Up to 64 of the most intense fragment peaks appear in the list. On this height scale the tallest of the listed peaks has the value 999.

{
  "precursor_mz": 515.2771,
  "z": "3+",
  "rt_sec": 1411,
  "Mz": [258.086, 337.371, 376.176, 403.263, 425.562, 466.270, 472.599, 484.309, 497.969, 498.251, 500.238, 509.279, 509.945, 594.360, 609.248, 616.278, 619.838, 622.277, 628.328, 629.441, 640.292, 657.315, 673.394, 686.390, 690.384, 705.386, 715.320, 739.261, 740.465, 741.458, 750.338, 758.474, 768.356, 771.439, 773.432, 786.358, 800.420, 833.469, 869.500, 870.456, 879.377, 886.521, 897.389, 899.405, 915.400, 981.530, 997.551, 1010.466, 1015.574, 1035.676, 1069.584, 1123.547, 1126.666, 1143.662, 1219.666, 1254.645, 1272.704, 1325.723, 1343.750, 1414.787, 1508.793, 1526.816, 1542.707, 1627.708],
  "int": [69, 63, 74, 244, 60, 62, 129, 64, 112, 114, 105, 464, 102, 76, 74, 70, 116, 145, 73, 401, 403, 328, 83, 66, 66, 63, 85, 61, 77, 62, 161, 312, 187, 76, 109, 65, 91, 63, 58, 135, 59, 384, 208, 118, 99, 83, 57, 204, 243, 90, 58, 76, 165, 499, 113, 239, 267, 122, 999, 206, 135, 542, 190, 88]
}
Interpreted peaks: y(3) +KQK (403.263), y(5) +LL (629.441), y(6) +E (758.474), y(7) +Q (886.521), y(8) +E (1015.574), y(9) +K (1143.662), y(10) +E (1272.704), y(11) +A (1343.750), y(12) +A (1414.787), b(7) (786.358), b(8) +E (915.400), y(6)-18 (740.465), y(6)-17 (741.458), y(7)-17 (869.500), y(8)-18 (997.551), y(11)-18 (1325.723), b(6)-18 (640.292), b(7)-18 (768.356), b(8)-18 (897.389), b(9)-18 (1010.466), b(10)-18 (1123.547), prec-18^3 (509.279), int. ELLK (484.309)
Leading candidate: EAAEKEQELLKQK, almost certain, 99%
PTMs: none
Elemental formula: C66H114N18O24
Calculated mass: 1542.8253 Da
Precursor mass error: -10.3 ppm
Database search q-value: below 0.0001
Protein match: Guanylate-binding protein 6 (GBP6, Q6ZN66)
Observed mass: 1542.809 Da

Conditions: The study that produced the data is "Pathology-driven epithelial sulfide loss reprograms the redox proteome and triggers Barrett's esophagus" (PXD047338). The sample material stems from Homo sapiens. Biopsies lysed in HEN buffer with NBF-Cl; persulfidated proteins enriched (dimedone-based switch) or total proteome after methanol/chloroform precipitation; trypsin digestion, HLB desalting; nanoLC C18 gradient, timsTOF Pro 2 PASEF DDA; PEAKS Online. The proteins underwent trypsin digestion. The mass spectrometer was timsTOF Pro 2.